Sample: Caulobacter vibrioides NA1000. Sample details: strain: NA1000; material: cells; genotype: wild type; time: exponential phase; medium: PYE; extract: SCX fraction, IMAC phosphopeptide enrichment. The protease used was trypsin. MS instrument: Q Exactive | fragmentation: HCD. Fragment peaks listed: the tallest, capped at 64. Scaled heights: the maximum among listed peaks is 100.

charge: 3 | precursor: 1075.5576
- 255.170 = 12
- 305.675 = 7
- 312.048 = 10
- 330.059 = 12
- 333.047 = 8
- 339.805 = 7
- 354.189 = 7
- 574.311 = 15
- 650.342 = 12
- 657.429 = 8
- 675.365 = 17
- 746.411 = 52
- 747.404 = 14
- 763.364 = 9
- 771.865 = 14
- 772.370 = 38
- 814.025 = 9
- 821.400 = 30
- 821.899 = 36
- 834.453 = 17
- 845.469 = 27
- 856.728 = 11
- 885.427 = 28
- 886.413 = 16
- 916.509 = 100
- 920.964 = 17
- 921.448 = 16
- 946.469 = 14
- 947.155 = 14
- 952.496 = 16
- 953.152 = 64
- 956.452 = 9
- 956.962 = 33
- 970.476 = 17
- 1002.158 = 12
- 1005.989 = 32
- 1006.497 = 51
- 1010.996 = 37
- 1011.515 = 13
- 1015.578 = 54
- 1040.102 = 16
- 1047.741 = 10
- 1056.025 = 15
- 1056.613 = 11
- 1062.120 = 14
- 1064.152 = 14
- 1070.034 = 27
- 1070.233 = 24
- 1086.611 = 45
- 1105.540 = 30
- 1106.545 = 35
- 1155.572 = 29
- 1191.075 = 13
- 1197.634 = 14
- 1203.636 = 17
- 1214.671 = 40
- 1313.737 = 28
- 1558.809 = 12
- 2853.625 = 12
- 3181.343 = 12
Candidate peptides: no reliable match